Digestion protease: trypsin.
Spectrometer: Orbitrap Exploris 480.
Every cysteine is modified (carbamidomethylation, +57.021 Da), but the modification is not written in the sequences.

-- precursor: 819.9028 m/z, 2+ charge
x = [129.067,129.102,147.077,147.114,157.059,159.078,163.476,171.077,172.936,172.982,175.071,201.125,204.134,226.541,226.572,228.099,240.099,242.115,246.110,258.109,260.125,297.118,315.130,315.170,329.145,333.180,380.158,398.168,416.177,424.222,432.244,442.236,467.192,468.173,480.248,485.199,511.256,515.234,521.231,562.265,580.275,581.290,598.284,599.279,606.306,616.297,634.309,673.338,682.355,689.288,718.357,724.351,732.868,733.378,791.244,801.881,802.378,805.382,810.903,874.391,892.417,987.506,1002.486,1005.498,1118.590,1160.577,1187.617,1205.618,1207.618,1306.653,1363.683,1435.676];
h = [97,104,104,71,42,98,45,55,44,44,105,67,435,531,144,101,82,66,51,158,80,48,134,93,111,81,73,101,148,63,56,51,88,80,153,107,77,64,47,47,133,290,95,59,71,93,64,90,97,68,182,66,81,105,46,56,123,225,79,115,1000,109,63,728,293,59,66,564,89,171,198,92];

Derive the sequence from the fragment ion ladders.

Precursor neutral mass is 1637.791 Da (m/z 819.9028, charge state 2+).

The y ions, taken from the C-terminus, build up from water plus a proton (19.018):
y1 147.114: +128.096 = K
y2 204.134: +57.020 = G
y3 333.180: +129.046 = E
y4 480.248: +147.068 = F
y5 581.290: +101.042 = T
y6 718.357: +137.067 = H
y7 805.382: +87.025 = S
y8 892.417: +87.035 = S
y9 1005.498: +113.081 = L/I
y10 1118.590: +113.092 = L/I
y11 1205.618: +87.028 = S
y13 1363.683: +158.065 = a gap (could be A + S, or G + T, in either order)
Gap between the last y ion and the whole peptide (MH+): 275.12 = a gap (could be F + Q, or K + M(+15.99), in either order)

The b ladder begins at 1.007 (a proton) and is read from the N-terminus:
b2 175.071: +174.064 = a gap consistent with S + S
b 634.309: +459.238 = a gap, left open
b 1435.676: +801.367 = a gap, left open
From the last b ion to the whole peptide (MH+ - H2O): 185.11 = a gap (could be G + K, in either order)

b 175.071 plus y 1363.683 differs from the neutral mass plus two protons by 101.05 = T

Combined: {174.064}T{158.065}SLLSSHTFEGK. These steps give only the mass of each gap. Each L may be isoleucine.

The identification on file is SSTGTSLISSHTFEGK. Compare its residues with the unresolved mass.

SS accounts for the 174.064 gap (calc. 174.064).
GT accounts for the 158.065 gap (calc. 158.069).
The whole peptide comes to 1637.790 Da, against 1637.791 measured.

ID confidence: near certain
Fragment assignments:
y8 892.417
y9 1005.498
y11 1205.618
y2 204.134
y10 1118.590
y5 581.290
y7 805.382
y13 1363.683
y6 718.357
b13 1306.653
b3-H2O 258.109
y4 480.248
b5-H2O 416.177
b4-H2O 315.130
b12²⁺ 580.275
y8-H2O 874.391
y9-H2O 987.506
b2 175.071
y1-H2O 129.102
a2 147.077
STG-H2O internal 228.099
TG internal 159.078
y13²⁺ 682.355
b7-H2O 616.297
y3-H2O 315.170
b14 1435.676
y13-H2O²⁺ 673.338
y14²⁺ 732.868
y3 333.180
TGT internal 260.125
precursor-H2O²⁺ 810.903
y1 147.114
a7 606.306
SL internal 201.125
TGT-H2O internal 242.115
y14-NH3²⁺ 724.351
y11-H2O 1187.617
b7 634.309
STG internal 246.110
b2-H2O 157.059